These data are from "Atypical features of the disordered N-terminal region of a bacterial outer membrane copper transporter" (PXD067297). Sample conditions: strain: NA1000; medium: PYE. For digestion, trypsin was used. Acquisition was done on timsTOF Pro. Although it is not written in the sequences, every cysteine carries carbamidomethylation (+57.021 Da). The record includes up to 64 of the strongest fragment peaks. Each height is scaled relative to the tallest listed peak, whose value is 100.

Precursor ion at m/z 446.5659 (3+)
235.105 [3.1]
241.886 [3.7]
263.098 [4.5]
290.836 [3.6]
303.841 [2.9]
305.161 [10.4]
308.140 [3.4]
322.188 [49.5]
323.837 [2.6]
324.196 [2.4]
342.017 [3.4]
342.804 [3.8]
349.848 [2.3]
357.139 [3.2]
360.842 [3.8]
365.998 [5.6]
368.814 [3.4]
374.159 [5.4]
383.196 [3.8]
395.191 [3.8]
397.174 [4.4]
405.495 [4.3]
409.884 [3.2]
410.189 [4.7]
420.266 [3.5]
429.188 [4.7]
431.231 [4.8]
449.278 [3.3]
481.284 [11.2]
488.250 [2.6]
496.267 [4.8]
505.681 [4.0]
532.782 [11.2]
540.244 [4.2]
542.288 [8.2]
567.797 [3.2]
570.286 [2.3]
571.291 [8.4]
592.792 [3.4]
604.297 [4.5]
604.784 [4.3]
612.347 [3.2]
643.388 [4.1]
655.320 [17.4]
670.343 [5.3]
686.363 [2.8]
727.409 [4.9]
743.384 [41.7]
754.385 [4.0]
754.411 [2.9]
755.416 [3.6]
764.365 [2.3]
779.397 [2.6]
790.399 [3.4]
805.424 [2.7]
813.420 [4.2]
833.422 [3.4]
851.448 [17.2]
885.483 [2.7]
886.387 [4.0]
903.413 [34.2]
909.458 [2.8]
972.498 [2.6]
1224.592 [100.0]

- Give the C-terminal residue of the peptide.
  It is arginine (R).

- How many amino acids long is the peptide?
  It has 11 residues.

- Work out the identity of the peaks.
  322.19 [y2+] | 655.32 [y5+] | 754.39 [y6+] | 851.45 [y7+] | 532.78 [y9++] | 1224.59 [y10+] | 754.41 [b7+] | 305.16 [y2-NH3+] | 833.42 [y7-H2O+] | 604.30 [y10-NH3++] | 374.16 [CGR internal]

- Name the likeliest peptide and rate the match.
  - LCGRPVAFDFR, probability 99%

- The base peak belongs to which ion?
  What appears at m/z 1224.592 is y10+, namely the last 10 residues (CGRPVAFDFR), charge 1+.

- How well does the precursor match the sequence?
  Theoretical m/z 446.5643; mass error +3.6 ppm.